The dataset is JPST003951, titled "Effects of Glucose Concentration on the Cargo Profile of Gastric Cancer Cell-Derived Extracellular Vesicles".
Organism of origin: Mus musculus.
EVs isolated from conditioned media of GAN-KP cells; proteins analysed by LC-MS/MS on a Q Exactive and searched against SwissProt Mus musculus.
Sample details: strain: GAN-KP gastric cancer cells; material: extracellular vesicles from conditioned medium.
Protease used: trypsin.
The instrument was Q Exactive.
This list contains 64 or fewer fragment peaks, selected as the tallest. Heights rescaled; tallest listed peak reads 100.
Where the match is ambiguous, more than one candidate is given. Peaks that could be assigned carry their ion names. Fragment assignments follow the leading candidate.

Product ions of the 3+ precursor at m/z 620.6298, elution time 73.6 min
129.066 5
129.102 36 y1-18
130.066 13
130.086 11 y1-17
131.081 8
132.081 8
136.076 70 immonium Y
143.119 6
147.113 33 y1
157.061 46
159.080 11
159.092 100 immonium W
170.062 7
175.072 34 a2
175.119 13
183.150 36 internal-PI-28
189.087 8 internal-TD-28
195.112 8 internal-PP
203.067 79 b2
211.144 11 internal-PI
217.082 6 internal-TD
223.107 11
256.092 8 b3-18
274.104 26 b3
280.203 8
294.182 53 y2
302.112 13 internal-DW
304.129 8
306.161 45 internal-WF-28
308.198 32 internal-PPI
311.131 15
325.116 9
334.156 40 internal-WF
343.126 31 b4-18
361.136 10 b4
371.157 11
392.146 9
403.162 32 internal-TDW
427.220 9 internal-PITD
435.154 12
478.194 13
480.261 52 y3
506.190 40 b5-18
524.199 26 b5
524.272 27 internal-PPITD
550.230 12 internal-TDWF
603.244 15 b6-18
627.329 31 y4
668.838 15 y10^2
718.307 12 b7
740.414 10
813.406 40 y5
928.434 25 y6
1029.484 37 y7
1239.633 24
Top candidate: SDASYPPITDWFWFK
Confidence: 99%
Mods: none; Molecular formula: C92H118N18O24; Calculated monoisotopic mass: 1858.8566 Da; Matched intensity: 81%; Source protein: Basigin (Bsg, P18572); Order not shown by the fragments: S1-D2